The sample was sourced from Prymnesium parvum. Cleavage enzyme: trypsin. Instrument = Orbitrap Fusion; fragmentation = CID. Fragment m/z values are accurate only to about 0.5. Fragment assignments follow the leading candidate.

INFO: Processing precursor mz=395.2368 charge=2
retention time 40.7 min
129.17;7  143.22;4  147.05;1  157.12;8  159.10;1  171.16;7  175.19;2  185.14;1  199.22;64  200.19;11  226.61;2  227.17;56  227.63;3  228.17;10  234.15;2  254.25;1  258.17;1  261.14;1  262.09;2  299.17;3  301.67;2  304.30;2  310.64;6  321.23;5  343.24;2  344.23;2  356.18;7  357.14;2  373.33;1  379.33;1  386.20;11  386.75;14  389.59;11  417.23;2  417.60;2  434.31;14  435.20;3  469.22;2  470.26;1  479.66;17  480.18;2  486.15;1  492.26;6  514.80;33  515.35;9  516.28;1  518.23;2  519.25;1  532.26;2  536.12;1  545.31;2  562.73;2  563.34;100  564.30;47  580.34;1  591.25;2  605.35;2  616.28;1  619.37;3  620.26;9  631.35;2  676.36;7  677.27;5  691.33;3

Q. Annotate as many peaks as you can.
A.
- 321.23: y3+ +SSK
- 434.31: y4+ +I
- 563.34: y5+ +E
- 676.36: y6+ +L
- 227.17: b2+ +LL
- 356.18: b3+ +E
- 129.17: y1-H2O+
- 545.31: y5-H2O+
- 199.22: a2+
- 386.20: parent-H2O++
- 357.14: b3+ 13C
- 435.20: y4+ 13C
- 564.30: y5+ 13C

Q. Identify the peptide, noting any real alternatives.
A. LLEISSK (confident, 99%)